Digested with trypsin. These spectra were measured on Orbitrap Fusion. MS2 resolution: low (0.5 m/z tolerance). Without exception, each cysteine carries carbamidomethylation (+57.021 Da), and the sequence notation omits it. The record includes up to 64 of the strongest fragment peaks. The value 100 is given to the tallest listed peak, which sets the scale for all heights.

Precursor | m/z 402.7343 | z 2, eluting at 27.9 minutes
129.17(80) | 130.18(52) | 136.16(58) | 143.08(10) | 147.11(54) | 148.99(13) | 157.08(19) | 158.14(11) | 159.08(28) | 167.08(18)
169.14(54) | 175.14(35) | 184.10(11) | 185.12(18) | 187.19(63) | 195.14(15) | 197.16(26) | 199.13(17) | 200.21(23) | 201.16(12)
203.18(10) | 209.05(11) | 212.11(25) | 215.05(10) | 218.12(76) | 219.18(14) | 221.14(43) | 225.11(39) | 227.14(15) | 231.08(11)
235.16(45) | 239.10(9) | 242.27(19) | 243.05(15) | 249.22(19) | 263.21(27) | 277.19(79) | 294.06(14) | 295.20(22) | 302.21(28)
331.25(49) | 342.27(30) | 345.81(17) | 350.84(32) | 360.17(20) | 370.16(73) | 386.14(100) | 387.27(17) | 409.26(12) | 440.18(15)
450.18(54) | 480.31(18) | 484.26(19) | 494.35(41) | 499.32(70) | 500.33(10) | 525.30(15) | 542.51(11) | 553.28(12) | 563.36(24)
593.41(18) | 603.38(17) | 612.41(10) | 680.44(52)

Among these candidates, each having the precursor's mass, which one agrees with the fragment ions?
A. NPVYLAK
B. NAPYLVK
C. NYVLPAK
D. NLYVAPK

NPVYLAK (A). Number of matched b and y ions: 7 for A, 2 for B, 4 for C and 2 for D.

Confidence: very strong
Fragment annotation: 129.17 = y1-H2O; 218.12 = y2; 136.16 = immonium Y; 147.11 = y1; 331.25 = y3; 494.35 = y4; 212.11 = b2; 200.21 = y2-H2O; 593.41 = y5; 195.14 = b2-NH3; 294.06 = b3-NH3; 184.10 = a2